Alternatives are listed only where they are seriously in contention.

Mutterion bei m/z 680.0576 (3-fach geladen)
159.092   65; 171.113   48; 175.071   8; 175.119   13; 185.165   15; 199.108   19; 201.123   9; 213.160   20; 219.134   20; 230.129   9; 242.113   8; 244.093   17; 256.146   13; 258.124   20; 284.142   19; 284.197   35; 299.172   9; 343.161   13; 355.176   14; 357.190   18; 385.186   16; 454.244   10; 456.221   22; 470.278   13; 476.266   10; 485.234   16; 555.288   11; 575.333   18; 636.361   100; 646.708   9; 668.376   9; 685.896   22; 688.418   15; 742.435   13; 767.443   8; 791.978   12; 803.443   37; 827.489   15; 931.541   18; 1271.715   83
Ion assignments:
175.119  y1
476.266  y4
575.333  y5
688.418  y6
803.443  y7
931.541  y8
1271.715  y12
636.361  y12++
685.896  y13++
742.435  y14++
791.978  y15++
827.489  y16++
199.108  b2
385.186  b3
456.221  b4
555.288  b5
668.376  b6
767.443  b7
171.113  a2
357.190  a3
185.165  int VL-CO
213.160  int VL
230.129  int WA-CO
242.113  int PGS
256.146  int PW-CO
258.124  int WA
284.142  int PW
284.197  int AVL
355.176  int PWA
454.244  int PWAV
470.278  int WAVL
159.092  immonium W
Peptide candidates:
#1 TPWAVLVPGSVKDIVAMVR 0.99
Modifications: none
Matched intensity: 88%
Cleavages seen: 12 of 18
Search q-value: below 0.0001
Protein: Oxygen-dependent FAD-linked oxidoreductase (MXAN_6144, Q1CZ98)
Position in protein: 67-85
Species: Myxococcus xanthus
Neutral mass: 2037.151 Da
Order taken from the database: T1-P2, P8-V11, A16-V18

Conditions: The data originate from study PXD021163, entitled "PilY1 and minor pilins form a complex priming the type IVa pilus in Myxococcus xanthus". Biological source: Myxococcus xanthus DK 1622. Proteins were subjected to digestion with trypsin. MS/MS acquired on Q Exactive.